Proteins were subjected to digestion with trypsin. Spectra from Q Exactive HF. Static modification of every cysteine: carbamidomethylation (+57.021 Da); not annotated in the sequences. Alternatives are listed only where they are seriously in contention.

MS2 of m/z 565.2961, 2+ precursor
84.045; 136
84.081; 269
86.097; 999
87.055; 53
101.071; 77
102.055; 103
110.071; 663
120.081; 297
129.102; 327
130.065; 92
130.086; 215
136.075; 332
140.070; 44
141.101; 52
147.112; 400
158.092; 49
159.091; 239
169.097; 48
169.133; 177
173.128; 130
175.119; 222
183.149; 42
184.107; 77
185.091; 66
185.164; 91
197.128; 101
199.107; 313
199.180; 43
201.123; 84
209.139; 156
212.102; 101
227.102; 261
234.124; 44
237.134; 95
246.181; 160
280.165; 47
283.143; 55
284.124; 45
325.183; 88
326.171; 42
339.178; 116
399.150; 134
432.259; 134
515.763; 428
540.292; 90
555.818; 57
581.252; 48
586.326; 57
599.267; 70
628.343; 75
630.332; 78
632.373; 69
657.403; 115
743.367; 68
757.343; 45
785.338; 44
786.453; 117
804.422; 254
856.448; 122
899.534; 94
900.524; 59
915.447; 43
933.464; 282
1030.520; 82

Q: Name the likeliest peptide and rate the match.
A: VPEGDSLWVK 0.99

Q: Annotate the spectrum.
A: 147.11 is y1; 246.18 is y2; 432.26 is y3; 632.37 is y5; 804.42 is y7; 933.46 is y8; 1030.52 is y9; 515.76 is y9^2; 197.13 is b2; 326.17 is b3; 129.10 is y1-H2O; 130.09 is y1-NH3; 915.45 is y8-H2O; 169.13 is a2; 284.12 is internal PEG; 399.15 is internal PEGD; 599.27 is internal PEGDSL; 84.05 is immonium E-H2O; 84.08 is immonium K-NH3; 86.10 is immonium L/I; 102.06 is immonium E; 159.09 is immonium W

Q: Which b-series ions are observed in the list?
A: b2 and b3.

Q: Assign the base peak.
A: m/z 86.097 represents immonium L/I, namely the immonium ion of leucine or isoleucine.

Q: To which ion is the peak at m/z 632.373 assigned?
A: It is y5 at m/z 632.373: the last 5 residues (SLWVK), charge 1+.

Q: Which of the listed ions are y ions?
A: y1, y2, y3, y5, y7, y8 and y9.